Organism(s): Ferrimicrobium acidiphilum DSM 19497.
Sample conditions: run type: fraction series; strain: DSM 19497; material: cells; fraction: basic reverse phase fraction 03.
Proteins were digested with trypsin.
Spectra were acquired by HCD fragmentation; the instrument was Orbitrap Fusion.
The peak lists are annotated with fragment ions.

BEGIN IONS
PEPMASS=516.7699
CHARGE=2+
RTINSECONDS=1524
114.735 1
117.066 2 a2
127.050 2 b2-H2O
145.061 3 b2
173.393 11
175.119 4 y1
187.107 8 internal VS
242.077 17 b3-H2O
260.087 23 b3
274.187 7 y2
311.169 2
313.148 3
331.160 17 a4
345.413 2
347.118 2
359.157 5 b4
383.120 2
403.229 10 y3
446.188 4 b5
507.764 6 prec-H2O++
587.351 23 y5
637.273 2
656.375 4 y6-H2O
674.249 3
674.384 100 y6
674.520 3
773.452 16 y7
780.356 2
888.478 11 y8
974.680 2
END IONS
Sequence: GSDVSAIEVR
Assignment confidence: 0.99
Other possibilities: none
Mods: none; Chemical formula: C42H73N13O17; Theoretical neutral mass: 1031.5247 Da